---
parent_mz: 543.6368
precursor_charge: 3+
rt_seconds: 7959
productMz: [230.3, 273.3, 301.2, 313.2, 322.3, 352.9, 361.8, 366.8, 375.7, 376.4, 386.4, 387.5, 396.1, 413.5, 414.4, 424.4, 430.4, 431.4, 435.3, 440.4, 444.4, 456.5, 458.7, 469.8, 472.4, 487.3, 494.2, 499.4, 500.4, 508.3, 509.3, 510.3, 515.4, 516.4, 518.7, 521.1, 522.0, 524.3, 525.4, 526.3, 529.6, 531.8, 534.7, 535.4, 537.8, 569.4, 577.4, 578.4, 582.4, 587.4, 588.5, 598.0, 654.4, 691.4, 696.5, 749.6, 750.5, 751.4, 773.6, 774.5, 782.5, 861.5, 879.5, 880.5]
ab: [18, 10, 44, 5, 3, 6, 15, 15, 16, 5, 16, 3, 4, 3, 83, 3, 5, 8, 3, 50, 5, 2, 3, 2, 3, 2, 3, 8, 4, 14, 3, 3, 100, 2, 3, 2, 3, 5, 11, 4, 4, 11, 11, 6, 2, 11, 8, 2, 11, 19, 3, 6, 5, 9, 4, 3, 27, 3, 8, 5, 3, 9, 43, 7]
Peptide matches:
  [+229.1629]-GVNSYPSLFIFR	high
PTMs: a TMT 6/10/11-plex tag on the N-terminus | Calculated monoisotopic mass: 1627.8925 Da | Precursor error: -2.4 ppm | Share of listed intensity explained: 48% | From protein: DnaJ homolog subfamily C member 10 (DNAJC10, Q8IXB1) | Order not shown by the fragments: G1-V2, N3-S4, S7-L8, F11-R12
Matched peaks: 322.3 (y2), 435.3 (y3), 582.4 (y4), 782.5 (y6), 879.5 (y7), 440.4 (y7^2), 522.0 (y8^2), 386.4 (b2), 587.4 (b4), 750.5 (b5), 375.7 (b5^2), 524.3 (b8^2), 654.4 (b10^2), 861.5 (y7-18), 569.4 (b4-18), 515.4 (b8-18^2), 472.4 (a3), 387.5 (b2 isotope), 588.5 (b4 isotope), 751.4 (b5 isotope), 880.5 (y7 isotope)

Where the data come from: The sample was sourced from Homo sapiens. Proteins were proteolysed with trypsin. Acquired on Orbitrap Fusion Lumos with CID. Expect fragment mass errors of up to 0.5 m/z.